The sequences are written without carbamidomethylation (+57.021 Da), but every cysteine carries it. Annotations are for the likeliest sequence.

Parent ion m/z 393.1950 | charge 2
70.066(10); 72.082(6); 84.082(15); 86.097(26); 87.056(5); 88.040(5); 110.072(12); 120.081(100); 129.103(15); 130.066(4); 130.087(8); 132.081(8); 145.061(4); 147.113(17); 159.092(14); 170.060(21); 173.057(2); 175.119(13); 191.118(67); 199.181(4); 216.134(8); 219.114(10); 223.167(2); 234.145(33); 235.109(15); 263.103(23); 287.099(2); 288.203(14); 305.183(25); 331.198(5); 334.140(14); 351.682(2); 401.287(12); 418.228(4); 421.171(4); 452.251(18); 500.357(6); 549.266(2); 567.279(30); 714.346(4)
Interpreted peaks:
- 147.113: y1 +K
- 234.145: y2 +S
- 305.183: y3 +A
- 452.251: y4 +F
- 567.279: y5 +D
- 714.346: y6 +F
- 219.114: b2 +AF
- 334.140: b3 +D
- 129.103: y1-H2O
- 130.087: y1-NH3
- 216.134: y2-H2O
- 549.266: y5-H2O
- 191.118: a2
- 235.109: FD-CO internal
- 263.103: FD internal
- 421.171: DFAS internal
- 84.082: imm K-NH3
- 88.040: imm D
- 120.081: imm F
Candidate: AFDFASK [very high, 99%]
Modified residues: none
Chemical formula: C37H52N8O11
Calculated mass: 784.3756 Da
Intensity explained: 70%
Backbone bonds with an ion: 6 of 6
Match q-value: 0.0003

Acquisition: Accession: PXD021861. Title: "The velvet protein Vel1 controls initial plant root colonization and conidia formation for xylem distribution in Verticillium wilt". Source species: Verticillium dahliae JR2. Peptides were generated by digestion with trypsin. Instrument = Q Exactive HF. Fragment peaks have been charge-reduced to 1+ wherever their charge could be determined.